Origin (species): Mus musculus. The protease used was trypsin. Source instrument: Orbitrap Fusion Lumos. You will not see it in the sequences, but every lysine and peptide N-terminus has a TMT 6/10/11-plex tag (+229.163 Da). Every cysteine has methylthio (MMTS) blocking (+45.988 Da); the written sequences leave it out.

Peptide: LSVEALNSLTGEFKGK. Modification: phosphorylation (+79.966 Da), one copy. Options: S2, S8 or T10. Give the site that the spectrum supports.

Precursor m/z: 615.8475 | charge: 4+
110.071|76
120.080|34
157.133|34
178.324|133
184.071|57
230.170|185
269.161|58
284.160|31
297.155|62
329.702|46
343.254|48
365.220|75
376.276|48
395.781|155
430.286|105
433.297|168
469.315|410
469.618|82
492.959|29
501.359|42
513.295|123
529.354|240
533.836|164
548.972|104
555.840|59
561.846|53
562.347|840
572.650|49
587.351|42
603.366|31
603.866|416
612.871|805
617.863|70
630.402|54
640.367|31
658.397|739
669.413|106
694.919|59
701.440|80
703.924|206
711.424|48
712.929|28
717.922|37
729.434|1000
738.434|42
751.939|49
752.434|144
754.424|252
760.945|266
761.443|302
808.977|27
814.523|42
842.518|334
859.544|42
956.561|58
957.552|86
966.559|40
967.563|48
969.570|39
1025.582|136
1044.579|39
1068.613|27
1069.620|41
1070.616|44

It is S8, and not T10, that fits y7²⁺ at 612.871 and y8²⁺ at 669.413. The observation of b4 at 658.397, b5 at 729.434 and b6 at 842.518 is consistent with S8 and inconsistent with S2. The modification is assigned to S8: LSVEALNS[Phospho]LTGEFKGK.

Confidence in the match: 0.99
Peak assignments: 120.080 = Imm-F | 230.170 = cleaved tag | 343.254 = b1 | 376.276 = y1 | 395.781 = y3²⁺ | 430.286 = b2 | 433.297 = y2 | 469.315 = y4²⁺ | 501.359 = a3 | 529.354 = b3 | 533.836 = y5²⁺ | 562.347 = y6²⁺ | 603.866 = y7-H2O²⁺ | 612.871 = y7²⁺ | 630.402 = a4 | 658.397 = b4 | 669.413 = y8²⁺ | 701.440 = a5 | 703.924 = y9-H3PO4²⁺ | 711.424 = b5-H2O | 729.434 = b5 | 760.945 = y10-H3PO4²⁺ | 761.443 = y10-H3PO4²⁺+i | 814.523 = a6 | 842.518 = b6 | 956.561 = b7 | 1025.582 = b8-H3PO4